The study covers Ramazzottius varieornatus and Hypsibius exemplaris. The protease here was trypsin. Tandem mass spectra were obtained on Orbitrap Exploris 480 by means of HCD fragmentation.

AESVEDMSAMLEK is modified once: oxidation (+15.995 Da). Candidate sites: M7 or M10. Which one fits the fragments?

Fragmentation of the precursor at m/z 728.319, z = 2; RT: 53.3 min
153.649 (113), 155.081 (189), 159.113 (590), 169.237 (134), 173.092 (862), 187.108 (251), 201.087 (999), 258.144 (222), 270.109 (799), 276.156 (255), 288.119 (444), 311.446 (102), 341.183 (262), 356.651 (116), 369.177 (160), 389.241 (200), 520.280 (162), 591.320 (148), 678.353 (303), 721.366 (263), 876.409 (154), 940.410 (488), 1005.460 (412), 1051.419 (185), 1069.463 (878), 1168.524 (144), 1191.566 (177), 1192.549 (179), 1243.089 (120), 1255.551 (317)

The assignment to M7 agrees with y_4 at 520.280, y_5 at 591.320 and y_6 at 678.353, while the assignment to M10 does not. site: M7 | peptide: AESVEDM[Oxidation]SAMLEK.

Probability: 0.99
Explained peaks: internal SV-CO 159.113, a_2 173.092, internal SV 187.108, b_2 201.087, y_2-H2O 258.144, b_3-H2O 270.109, y_2 276.156, b_3 288.119, b_4-H2O 369.177, y_3 389.241, y_4 520.280, y_5 591.320, y_6 678.353, y_8-CH4SO 876.409, y_8 940.410, y_9-CH4SO 1005.460, y_9 1069.463, y_10 1168.524, y_11 1255.551